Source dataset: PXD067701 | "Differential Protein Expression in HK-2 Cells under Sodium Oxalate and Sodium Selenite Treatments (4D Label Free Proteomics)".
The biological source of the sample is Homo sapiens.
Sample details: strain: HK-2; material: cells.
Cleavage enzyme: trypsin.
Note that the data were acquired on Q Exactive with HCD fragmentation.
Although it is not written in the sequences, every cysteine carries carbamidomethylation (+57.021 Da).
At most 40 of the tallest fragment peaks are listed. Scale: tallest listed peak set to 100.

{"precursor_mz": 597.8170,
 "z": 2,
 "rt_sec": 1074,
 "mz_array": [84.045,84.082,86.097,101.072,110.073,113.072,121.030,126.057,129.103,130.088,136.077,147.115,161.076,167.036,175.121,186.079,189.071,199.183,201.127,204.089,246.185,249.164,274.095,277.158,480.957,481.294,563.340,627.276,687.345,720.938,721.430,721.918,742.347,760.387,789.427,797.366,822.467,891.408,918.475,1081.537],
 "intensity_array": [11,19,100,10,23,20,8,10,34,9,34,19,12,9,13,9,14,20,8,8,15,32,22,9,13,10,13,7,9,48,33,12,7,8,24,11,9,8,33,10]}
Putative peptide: IYEGTSQIQR (0.75)
Peak annotations: imm. E-H2O = 84.045, imm. L/I = 86.097, imm. Q = 101.072, imm. Y = 136.077, y1 = 175.121, a2 = 249.164, b2 = 277.158, y7 = 789.427, y8 = 918.475, y9 = 1081.537